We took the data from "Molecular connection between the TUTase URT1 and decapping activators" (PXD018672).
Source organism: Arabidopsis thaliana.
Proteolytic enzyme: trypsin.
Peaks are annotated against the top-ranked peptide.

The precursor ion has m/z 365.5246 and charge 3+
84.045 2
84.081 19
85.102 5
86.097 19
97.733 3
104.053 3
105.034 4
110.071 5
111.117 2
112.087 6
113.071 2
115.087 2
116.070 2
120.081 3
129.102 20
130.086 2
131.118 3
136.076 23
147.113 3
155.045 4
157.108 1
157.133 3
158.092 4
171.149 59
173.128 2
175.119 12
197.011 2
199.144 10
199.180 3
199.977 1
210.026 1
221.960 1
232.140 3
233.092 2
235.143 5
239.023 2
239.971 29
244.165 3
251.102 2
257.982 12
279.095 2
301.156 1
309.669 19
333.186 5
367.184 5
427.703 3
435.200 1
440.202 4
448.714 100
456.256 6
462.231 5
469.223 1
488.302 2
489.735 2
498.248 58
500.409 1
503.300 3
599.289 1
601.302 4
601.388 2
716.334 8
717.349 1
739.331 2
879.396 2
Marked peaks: 175.119 [y_1+ +R]; 232.140 [y_2+ +G]; 333.186 [y_3+ +T]; 462.231 [y_4+ +E]; 309.669 [y_5++ +R]; 367.184 [y_6++ +D]; 448.714 [y_7++ +Y]; 498.248 [y_8++ +V]; 199.144 [b_2+ +VV]; 157.108 [y_1-H2O+]; 158.092 [y_1-NH3+]; 601.302 [y_5-NH3+]; 301.156 [y_5-NH3++]; 716.334 [y_6-NH3+]; 879.396 [y_7-NH3+]; 440.202 [y_7-NH3++]; 489.735 [y_8-NH3++]; 171.149 [a_2+]; 251.102 [int. YD-CO]; 279.095 [int. YD]; 435.200 [int. YDR]; 84.045 [immonium E-H2O]; 112.087 [immonium R-NH3]; 136.076 [immonium Y]
Proposed sequence: VVYDRETGR, 99%
Molecular formula: C46H75N15O16; Error: +0.3 ppm; Matched intensity: 64%; Measured neutral mass: 1093.552 Da